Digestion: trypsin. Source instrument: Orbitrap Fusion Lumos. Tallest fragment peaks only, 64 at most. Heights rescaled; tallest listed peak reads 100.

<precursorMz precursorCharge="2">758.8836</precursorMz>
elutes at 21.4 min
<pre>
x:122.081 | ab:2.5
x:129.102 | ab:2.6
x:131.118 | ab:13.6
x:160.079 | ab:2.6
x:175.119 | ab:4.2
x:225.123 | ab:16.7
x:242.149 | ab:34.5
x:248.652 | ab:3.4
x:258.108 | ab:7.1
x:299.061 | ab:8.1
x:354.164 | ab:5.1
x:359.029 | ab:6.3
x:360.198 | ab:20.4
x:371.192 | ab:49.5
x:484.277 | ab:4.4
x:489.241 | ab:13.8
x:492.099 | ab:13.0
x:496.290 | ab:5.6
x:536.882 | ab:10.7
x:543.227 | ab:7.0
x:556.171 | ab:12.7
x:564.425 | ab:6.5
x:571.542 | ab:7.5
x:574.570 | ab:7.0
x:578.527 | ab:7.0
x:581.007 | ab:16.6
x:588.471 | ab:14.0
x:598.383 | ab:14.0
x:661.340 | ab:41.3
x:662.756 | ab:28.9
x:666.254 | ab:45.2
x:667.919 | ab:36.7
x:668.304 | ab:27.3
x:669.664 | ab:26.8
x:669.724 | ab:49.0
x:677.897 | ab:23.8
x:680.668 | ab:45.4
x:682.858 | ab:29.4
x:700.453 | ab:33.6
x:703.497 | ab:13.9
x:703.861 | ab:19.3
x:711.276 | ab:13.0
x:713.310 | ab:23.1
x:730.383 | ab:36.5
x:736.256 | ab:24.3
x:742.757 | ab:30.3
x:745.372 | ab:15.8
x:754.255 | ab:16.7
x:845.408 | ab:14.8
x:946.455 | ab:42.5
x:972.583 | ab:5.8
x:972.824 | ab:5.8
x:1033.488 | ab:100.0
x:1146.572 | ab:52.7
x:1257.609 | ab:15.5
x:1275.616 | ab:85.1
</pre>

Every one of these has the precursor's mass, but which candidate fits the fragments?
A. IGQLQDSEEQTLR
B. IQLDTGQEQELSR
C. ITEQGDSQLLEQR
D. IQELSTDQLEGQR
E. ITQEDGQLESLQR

Answer: D
Ion types: b and y; matched: 1 for A, 4 for B, 1 for C, 12 for D and 1 for E.

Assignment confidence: near certain
What each peak is: 175.12 y1+ | 360.20 y3+ | 489.24 y4+ | 730.38 y6+ | 845.41 y7+ | 946.46 y8+ | 1033.49 y9+ | 1146.57 y10+ | 1275.62 y11+ | 242.15 b2+ | 371.19 b3+ | 484.28 b4+ | 1257.61 y11-H2O+ | 225.12 b2-NH3+ | 354.16 b3-NH3+ | 258.11 int(QE)